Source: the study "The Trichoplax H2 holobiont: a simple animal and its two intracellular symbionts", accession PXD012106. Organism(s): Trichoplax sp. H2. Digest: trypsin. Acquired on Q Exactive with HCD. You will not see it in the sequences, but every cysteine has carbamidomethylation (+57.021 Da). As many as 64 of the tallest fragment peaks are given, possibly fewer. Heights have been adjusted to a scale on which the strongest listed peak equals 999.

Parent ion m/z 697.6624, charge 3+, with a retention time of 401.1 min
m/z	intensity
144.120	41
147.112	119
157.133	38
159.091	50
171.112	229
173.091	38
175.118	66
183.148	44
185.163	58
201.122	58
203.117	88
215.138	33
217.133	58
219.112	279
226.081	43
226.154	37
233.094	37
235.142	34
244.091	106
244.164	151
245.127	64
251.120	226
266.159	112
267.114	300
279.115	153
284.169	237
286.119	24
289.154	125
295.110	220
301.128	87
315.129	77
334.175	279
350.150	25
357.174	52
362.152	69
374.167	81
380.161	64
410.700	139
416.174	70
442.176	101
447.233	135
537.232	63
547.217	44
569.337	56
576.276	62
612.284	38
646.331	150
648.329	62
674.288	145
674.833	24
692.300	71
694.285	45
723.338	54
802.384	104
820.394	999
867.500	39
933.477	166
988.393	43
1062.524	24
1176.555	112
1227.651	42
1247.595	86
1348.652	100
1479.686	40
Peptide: AVYMFMTANEIPFEYHK
Posterior probability: 99%
Monoisotopic mass: 2089.9642 Da; Precursor mass error: +0.6 ppm; Intensity explained: 75%; Bond coverage: 14 of 16; Stretches of unproven order: A1-V2, M4-F5
Fragment assignments:
mz,ion
147.112,y1
171.112,b2
173.091,internal TA
217.133,internal PF-CO
226.081,internal NE-H2O
233.094,internal MT
244.091,internal NE
245.127,internal PF
251.120,internal MF-CO
266.159,y2-H2O
267.114,internal YM-CO
279.115,internal MF
284.169,y2
295.110,internal YM
301.128,internal YH
315.129,internal ANE
334.175,b3
357.174,internal NEI
362.152,internal FMT-H2O
374.167,internal PFE
380.161,internal FMT
410.700,y6 2+
416.174,internal TANE
442.176,internal YMF
447.233,y3
537.232,internal PFEY
576.276,y4
612.284,b5
674.288,internal PFEYH
674.833,y11 2+
723.338,y5
802.384,y6-H2O
820.394,y6
933.477,y7
1062.524,y8
1176.555,y9
1247.595,y10
1348.652,y11
1479.686,y12